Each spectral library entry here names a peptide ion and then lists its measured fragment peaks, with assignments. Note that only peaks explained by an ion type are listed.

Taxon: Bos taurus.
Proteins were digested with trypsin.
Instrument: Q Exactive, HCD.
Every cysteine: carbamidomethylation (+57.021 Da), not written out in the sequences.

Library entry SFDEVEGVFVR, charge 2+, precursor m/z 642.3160
207.113 (1000) <a2+>
706.388 (879) <y6+>
577.345 (485) <y5+>
805.456 (467) <y7+>
175.119 (322) <y1+>
934.497 (309) <y8+>
350.136 (281) <b3+>
421.256 (156) <y3+>
479.178 (150) <b4+>
344.146 (84) <internal DEV>
How sure: very high, 99%

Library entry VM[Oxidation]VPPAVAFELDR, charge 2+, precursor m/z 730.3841
557.798 (1000) <y10++>
1114.587 (691) <y10+>
247.111 (599) <b2+>
1017.541 (204) <y9+>
1213.648 (202) <y11+>
175.119 (185) <y1+>
750.372 (128) <y6+>
486.270 (122) <internal PAVAF>
346.182 (104) <b3+>
721.872 (89) <prec-NH3++>
242.151 (89) <internal AVA>
849.442 (70) <y7+>
282.182 (69) <b3-CH4SO+>
How sure: very high, 99%

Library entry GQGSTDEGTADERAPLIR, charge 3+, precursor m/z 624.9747
175.119 (1000) <y1+>
844.415 (630) <y16++>
271.176 (544) <y2-NH3+>
664.357 (211) <y12++>
158.092 (170) <a2+>
427.765 (162) <y7++>
721.862 (158) <y13++>
772.396 (143) <y14++>
599.841 (136) <y11++>
169.061 (132) <b2-NH3+>
186.087 (125) <b2+>
815.919 (104) <y15++>
288.202 (97) <y2+>
835.405 (52) <y16-H2O++>
157.109 (41) <y1-H2O+>
655.346 (35) <y12-H2O++>
619.299 (33) <prec-NH3+++>
854.518 (32) <y7+>
How sure: very high, 99%

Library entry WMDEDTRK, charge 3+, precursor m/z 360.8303
147.113 (1000) <y1+>
159.091 (434) <W immonium>
763.352 (369) <y6+>
202.634 (310) <y3++>
648.328 (243) <y5+>
447.702 (234) <y7++>
404.263 (213) <y3+>
519.289 (178) <y4+>
355.157 (110) <prec-NH3+++>
How sure: very high, 99%